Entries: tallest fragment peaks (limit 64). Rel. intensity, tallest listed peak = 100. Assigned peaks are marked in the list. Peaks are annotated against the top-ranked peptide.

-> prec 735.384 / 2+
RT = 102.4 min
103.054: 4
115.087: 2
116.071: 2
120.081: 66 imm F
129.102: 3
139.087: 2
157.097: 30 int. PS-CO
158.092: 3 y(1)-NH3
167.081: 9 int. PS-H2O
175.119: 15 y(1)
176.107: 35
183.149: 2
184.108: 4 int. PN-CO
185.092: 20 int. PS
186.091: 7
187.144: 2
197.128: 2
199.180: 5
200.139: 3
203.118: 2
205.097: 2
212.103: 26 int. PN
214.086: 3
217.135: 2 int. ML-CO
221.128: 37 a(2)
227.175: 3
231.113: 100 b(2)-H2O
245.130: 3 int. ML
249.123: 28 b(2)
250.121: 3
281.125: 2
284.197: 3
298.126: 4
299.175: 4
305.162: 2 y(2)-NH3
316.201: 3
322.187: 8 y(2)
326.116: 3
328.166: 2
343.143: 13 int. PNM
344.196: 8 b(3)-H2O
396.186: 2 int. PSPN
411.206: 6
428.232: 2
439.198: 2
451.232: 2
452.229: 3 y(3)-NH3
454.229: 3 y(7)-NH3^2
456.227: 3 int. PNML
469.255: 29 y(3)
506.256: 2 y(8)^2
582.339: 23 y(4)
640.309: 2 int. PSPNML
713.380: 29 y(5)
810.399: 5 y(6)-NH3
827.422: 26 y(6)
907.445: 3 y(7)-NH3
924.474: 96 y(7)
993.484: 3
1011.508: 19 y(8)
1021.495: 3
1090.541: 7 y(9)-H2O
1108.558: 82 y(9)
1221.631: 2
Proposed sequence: FTIPSPNMLFFR [high]
Calculated monoisotopic mass: 1468.7537 Da
Neutral mass: 1468.753 Da

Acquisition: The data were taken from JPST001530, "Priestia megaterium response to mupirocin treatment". Biological source: Priestia megaterium NBRC 15308 = ATCC 14581. Digestion was done with trypsin. Measurements were performed with Q Exactive as the instrument.